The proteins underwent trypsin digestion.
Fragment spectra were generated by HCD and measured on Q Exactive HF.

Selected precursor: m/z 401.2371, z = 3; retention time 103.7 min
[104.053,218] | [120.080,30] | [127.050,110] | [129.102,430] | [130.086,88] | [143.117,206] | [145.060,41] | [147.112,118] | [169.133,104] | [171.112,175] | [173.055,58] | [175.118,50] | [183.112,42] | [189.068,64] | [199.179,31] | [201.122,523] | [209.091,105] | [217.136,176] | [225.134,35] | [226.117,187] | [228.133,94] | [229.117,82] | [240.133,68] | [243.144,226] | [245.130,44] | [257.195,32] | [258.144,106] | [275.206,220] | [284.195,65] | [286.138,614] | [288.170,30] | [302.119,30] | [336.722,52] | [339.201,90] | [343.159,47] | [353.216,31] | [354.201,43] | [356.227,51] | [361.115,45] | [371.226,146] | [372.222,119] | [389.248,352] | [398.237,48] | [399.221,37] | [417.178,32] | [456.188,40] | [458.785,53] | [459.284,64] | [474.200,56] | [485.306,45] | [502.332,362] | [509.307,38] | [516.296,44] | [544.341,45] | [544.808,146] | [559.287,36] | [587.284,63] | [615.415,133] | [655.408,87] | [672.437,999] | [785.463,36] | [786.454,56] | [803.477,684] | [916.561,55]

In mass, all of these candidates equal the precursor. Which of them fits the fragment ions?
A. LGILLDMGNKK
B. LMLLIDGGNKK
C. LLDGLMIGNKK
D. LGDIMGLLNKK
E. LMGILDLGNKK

D

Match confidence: 99%
Fragment assignments: {"147.112": "y1+ +K", "275.206": "y2+ +K", "389.248": "y3+ +N", "502.332": "y4+ +L", "615.415": "y5+ +L", "672.437": "y6+ +G", "336.722": "y6++", "803.477": "y7+ +M", "916.561": "y8+ +I", "458.785": "y8++", "516.296": "y9++ +D", "544.808": "y10++ +G", "171.112": "b2+ +LG", "286.138": "b3+ +D", "399.221": "b4+ +I", "587.284": "b6+ +MG", "129.102": "y1-H2O+", "130.086": "y1-NH3+", "257.195": "y2-H2O+", "372.222": "y3-NH3+", "485.306": "y4-NH3+", "655.408": "y6-NH3+", "786.454": "y7-NH3+", "143.117": "a2+", "258.144": "a3+", "371.226": "a4+", "559.287": "a6+", "145.060": "internal-GD-CO", "173.055": "internal-GD", "189.068": "internal-MG", "201.122": "internal-DI-CO", "217.136": "internal-IM-CO", "228.133": "internal-LN", "229.117": "internal-DI", "243.144": "internal-NK", "245.130": "internal-IM", "284.195": "internal-GLL", "356.227": "internal-LNK", "398.237": "internal-GLLN", "417.178": "internal-GDIM", "104.053": "imm(M)"}